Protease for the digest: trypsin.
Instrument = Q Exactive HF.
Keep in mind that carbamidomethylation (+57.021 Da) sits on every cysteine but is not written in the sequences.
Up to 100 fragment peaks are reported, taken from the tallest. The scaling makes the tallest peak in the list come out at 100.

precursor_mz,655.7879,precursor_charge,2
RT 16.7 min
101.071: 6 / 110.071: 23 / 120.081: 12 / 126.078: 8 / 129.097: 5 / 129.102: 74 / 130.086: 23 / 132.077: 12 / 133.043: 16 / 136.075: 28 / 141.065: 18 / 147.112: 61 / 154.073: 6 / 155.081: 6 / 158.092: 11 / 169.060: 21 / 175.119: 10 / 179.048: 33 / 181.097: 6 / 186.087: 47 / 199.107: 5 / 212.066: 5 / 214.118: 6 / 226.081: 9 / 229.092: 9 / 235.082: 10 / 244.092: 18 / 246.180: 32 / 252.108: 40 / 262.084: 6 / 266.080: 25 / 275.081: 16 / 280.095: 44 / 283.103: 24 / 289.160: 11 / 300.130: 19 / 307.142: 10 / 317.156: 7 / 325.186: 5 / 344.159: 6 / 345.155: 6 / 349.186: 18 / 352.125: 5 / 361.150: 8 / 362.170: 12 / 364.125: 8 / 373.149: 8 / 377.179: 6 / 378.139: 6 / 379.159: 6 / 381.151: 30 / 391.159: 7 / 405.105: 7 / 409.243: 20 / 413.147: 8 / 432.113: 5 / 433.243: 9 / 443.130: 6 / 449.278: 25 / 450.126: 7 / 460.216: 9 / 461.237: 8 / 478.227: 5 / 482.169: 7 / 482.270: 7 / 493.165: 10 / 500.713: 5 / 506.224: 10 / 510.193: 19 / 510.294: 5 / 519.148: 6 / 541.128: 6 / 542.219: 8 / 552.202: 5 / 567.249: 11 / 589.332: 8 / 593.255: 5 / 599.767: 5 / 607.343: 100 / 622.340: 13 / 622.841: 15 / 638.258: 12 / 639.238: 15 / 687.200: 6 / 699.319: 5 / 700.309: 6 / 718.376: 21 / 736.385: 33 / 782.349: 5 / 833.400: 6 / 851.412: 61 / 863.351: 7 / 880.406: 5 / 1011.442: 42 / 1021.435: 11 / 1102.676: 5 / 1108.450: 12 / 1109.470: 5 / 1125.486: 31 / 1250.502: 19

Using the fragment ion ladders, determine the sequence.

A neutral mass of 1309.561 Da follows from the precursor at m/z 655.7879 with charge 2+.

We read the y series from the C-terminus, starting from water plus a proton (19.018):
y1 147.112: +128.094 = K
y2 246.180: +99.068 = V
y3 409.243: +163.063 = Y
y4 510.294: +101.051 = T
y5 607.343: +97.049 = P
y6 736.385: +129.042 = E
y7 851.412: +115.027 = D
y8 1011.442: +160.030 = C(+57.02)
y9 1125.486: +114.044 = N
MH+ - last y ion: 185.08 = a gap consistent with A + N, or G + Q

b ladder, read from the N-terminal end, beginning with a proton (1.007):
b2 186.087: +185.080 = a gap consistent with A + N, or G + Q
b3 300.130: +114.043 = N

Reading, N- to C-terminus: [gap 185.080]NCDEPTYVK (unresolved stretches are given as masses).

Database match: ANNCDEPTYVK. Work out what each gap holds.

AN weighs 185.080, for the gap of 185.080.
Whole peptide: calculated 1309.561 Da, measured 1309.561.

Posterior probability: 0.99
Peak assignments: 129.102 -> y1-H2O, 130.086 -> y1-NH3, 133.043 -> C(cam) immonium, 136.075 -> Y immonium, 147.112 -> y1, 158.092 -> a2, 169.060 -> b2-NH3, 181.097 -> internal PT-H2O, 186.087 -> b2, 199.107 -> internal PT, 229.092 -> internal NN, 246.180 -> y2, 275.081 -> internal NC, 283.103 -> b3-NH3, 300.130 -> b3, 344.159 -> internal PTY-H2O, 362.170 -> internal PTY, 405.105 -> internal CDE, 409.243 -> y3, 443.130 -> b4-NH3, 461.237 -> internal PTYV, 506.224 -> y8++, 510.294 -> y4, 519.148 -> internal NCDE, 589.332 -> y5-H2O, 607.343 -> y5, 687.200 -> b6-NH3, 718.376 -> y6-H2O, 736.385 -> y6, 833.400 -> y7-H2O, 851.412 -> y7, 1011.442 -> y8, 1108.450 -> y9-NH3, 1125.486 -> y9